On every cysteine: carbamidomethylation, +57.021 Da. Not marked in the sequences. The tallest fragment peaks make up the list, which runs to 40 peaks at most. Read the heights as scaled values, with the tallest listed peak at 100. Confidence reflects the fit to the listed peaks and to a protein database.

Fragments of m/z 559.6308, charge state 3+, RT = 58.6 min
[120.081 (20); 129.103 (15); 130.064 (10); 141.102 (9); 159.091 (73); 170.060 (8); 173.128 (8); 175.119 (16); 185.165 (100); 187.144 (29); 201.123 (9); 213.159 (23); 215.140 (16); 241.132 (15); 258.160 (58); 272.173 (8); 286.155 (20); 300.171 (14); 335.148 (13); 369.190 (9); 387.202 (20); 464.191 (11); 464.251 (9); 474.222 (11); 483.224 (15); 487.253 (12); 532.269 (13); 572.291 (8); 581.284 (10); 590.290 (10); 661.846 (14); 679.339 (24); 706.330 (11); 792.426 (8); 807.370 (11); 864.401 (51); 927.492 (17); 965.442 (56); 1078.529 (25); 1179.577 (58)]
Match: VLWVTLTGTK[GG]ECR
Certainty: 0.99
Modifications: a diglycine remnant of ubiquitin on K10
Formula: C73H121N21O22S
Calculated monoisotopic mass: 1675.8716 Da
Precursor error: -0.6 ppm
Cleavages seen: 10 of 12
Source protein: Hexokinase-3 (Hk3, Q3TRM8)
Location: 103-115
Precursor neutral mass: 1675.871 Da
Fragment annotation: 185.165 a2, 159.091 W immonium, 1179.577 y9, 258.160 int WV-CO, 965.442 y7, 864.401 y6, 187.144 int TL-CO, 1078.529 y8, 213.159 b2, 286.155 int WV, 387.202 int WVT, 215.140 int TL, 175.119 y1, 483.224 y7^2, 300.171 int LW, 335.148 y2, 474.222 y7-H2O^2, 807.370 y5, 464.191 y3, 706.330 y4, 590.290 y9^2, 581.284 y9-H2O^2, 201.123 int VT, 369.190 int WVT-H2O, 173.128 int VT-CO, 272.173 int LW-CO

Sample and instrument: Source species: Mus musculus. The study profiles protein ubiquitination in mouse macrophages polarized by different stimuli. Macrophages treated with PBS (control), LPS (pro-inflammatory) or IL-4 (alternative stimulation) were subjected to ubiquitin-remnant (K-ε-GG) peptide enrichment and label-free LC-MS/MS, one run per condition. The sample: material: macrophages; treatment: interleukin-4; extract: K-ε-GG ubiquitin remnant peptide enrichment. The proteins had been digested by trypsin. Data were collected with HCD fragmentation on Q Exactive.